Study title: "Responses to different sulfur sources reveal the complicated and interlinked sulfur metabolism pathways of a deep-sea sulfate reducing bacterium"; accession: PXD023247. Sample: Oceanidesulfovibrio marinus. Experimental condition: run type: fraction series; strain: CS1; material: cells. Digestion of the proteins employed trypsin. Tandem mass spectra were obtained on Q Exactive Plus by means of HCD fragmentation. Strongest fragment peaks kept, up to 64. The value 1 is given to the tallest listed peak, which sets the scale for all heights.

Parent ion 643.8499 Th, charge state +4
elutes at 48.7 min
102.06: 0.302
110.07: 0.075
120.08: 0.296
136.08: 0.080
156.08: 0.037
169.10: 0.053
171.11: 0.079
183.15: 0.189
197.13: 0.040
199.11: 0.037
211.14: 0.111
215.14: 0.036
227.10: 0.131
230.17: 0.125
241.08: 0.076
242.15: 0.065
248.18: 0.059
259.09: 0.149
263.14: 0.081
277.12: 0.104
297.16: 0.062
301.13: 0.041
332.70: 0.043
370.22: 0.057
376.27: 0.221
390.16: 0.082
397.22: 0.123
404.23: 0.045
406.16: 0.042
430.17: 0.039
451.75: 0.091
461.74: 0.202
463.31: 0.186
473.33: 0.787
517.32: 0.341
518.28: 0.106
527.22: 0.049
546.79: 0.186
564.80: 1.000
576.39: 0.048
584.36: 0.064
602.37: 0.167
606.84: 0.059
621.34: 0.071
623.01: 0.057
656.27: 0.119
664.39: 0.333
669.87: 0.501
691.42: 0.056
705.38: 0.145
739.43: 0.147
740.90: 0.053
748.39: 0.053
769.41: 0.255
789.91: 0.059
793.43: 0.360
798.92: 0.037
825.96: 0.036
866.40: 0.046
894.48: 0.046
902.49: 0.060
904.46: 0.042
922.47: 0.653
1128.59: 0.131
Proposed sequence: [+229.1629]-SSIFEELGAAPLPEYHEPK[+229.1629], secure, 99%
Mods: a TMT 6/10/11-plex tag on the N-terminus and a TMT 6/10/11-plex tag on K19 | Formula: C113[13C]8H184N24[15N]2O35 | Monoisotopic mass: 2571.3626 Da | Mass error: +3.0 ppm | Intensity explained: 84% | Bond coverage: 16 of 18 | Observed mass: 2571.370 Da | Order taken from the database: S1-S2, P13-E14
Explained peaks: imm(E) = 102.06; imm(H) = 110.07; imm(F) = 120.08; imm(Y) = 136.08; internal-AP = 169.10; internal-LG = 171.11; internal-PL-CO = 183.15; internal-PE-CO = 199.11; internal-PL = 211.14; internal-PE = 227.10; tag ion = 230.17; internal-EE-H2O = 241.08; internal-LGA = 242.15; internal-EE = 259.09; internal-FE = 277.12; internal-GAAP = 297.16; internal-YH = 301.13; y4++ = 370.22; y1+ = 376.27; internal-PEY = 390.16; b2+ = 404.23; internal-FEE = 406.16; internal-EYH = 430.17; y5++ = 451.75; y2+ = 473.33; b3+ = 517.32; internal-PEYH = 527.22; y7++ = 564.80; y3-H2O+ = 584.36; y3+ = 602.37; y8++ = 621.34; internal-PEYHE = 656.27; b4+ = 664.39; y9++ = 669.87; y10++ = 705.38; y4+ = 739.43; y11++ = 740.90; y12++ = 769.41; b5+ = 793.43; y13++ = 825.96; a6+ = 894.48; y5+ = 902.49; b6-H2O+ = 904.46; b6+ = 922.47; y7+ = 1128.59